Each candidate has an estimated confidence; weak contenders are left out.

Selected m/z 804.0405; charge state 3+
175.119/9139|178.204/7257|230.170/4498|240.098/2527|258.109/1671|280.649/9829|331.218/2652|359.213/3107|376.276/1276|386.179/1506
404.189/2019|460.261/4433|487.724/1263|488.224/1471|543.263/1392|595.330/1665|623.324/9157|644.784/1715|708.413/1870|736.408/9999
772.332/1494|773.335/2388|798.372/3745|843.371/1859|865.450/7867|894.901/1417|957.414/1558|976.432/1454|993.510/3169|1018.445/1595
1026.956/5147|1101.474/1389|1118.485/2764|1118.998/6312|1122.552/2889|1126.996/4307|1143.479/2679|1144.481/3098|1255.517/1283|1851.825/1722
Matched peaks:
mz,ion
175.12,y1
404.19,y3
280.65,y4^2
487.72,y8^2
644.78,y11^2
773.34,y13^2
359.21,b1
460.26,b2
623.32,b3
736.41,b4
865.45,b5
993.51,b6
1122.55,b7
386.18,y3-18
543.26,y4-17
772.33,y6-17
843.37,y7-17
957.41,y8-17
1143.48,y10-17
331.22,a1
595.33,a3
708.41,a4
798.37,precursor-17^3
240.10,internal EQ-18
258.11,internal EQ
230.17,intact tag
488.22,y8^2 isotope
1144.48,y10-17 isotope
Top hit: [TMT6plex]-ETYIEQEQGENANDRNDR
Confidence in the match: 0.99
PTMs: a TMT 6/10/11-plex tag on the N-terminus
Calculated mass: 2409.0996 Da
Precursor mass error: +0.0 ppm
Intensity explained: 74%
Protein match: Exosome complex exonuclease RRP44 (Dis3, Q9CSH3)
Order not fixed by the main ion series: Q8-E10, N11-D14, N16-D17

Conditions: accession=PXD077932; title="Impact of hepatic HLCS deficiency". The biological source of the sample is Mus musculus. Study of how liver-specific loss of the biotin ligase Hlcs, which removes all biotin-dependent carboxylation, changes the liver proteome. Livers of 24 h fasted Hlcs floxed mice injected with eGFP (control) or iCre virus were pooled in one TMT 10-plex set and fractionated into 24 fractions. Conditions of this sample: run type: fraction series; material: liver; genotype: Hlcs floxed; time: 24 h fasted; tmt mix: eGFP-injected control and iCre-injected Hlcs liver knockout; fraction: 20. Protease used: trypsin. Measured on Orbitrap Fusion Lumos (HCD).